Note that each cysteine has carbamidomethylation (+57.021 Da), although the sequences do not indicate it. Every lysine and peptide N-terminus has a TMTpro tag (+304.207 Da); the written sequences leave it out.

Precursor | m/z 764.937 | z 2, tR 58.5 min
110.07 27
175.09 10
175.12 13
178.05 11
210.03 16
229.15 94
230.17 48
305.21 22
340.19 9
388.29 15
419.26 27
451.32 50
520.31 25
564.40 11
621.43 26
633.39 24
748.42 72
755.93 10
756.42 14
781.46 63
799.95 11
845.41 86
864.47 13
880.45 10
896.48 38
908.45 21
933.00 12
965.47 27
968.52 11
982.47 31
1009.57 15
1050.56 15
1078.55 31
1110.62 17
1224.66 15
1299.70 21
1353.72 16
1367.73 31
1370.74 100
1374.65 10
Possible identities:
1. NTLDCGLK, 0.99
Chemical formula: C53[13C]14H115N13[15N]4O20S | Theoretical neutral mass: 1527.8576 Da | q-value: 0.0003 | Protein: Tricarboxylate transport protein, mitochondrial (Slc25a1, Q8JZU2) | Species: Mus musculus
Annotation:
110.07 27 ?
175.09 10 ?
175.12 13 ?
178.05 11 ?
210.03 16 ?
229.15 94 ?
230.17 48 ?
305.21 22 cleaved tag
340.19 9 ?
388.29 15 ?
419.26 27 b1
451.32 50 y1
520.31 25 b2
564.40 11 y2
621.43 26 y3
633.39 24 b3
748.42 72 b4
755.93 10 p-H2O++
756.42 14 p-NH3++
781.46 63 y4
799.95 11 ?
845.41 86 ?
864.47 13 ?
880.45 10 a5
896.48 38 y5
908.45 21 b5
933.00 12 ?
965.47 27 b6
968.52 11 ?
982.47 31 ?
1009.57 15 y6
1050.56 15 a7
1078.55 31 b7
1110.62 17 y7
1224.66 15 ?
1299.70 21 ?
1353.72 16 ?
1367.73 31 ?
1370.74 100 ?
1374.65 10 ?

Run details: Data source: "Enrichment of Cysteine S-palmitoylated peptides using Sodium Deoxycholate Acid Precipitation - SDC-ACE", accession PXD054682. Organisms in this study: Acyrthosiphon pisum and Mus musculus. Carbonate membrane enrichment, NEM blocking of free cysteines, Lys-C/trypsin digestion, TMTpro labelling, SDC acid precipitation, DTT de-palmitoylation and iodoacetamide alkylation, high-pH RP fractionation into 20 fractions; nanoLC C18, Orbitrap Exploris 480, HCD. Sample details: material: tissue membrane protein fraction (pooled TMT mix of six tissues); tmt channels: kidney, heart, brain, liver, brown adipose tissue, white adipose tissue (2 replicates each), tissue mixture; extract: SDC-ACE enriched de-palmitoylated peptides; method: TMTpro labelling, high pH RP fractionation, Orbitrap Exploris 480, HCD; fraction: high pH fraction 05. Protease: trypsin. For these spectra the fragmentation method was HCD.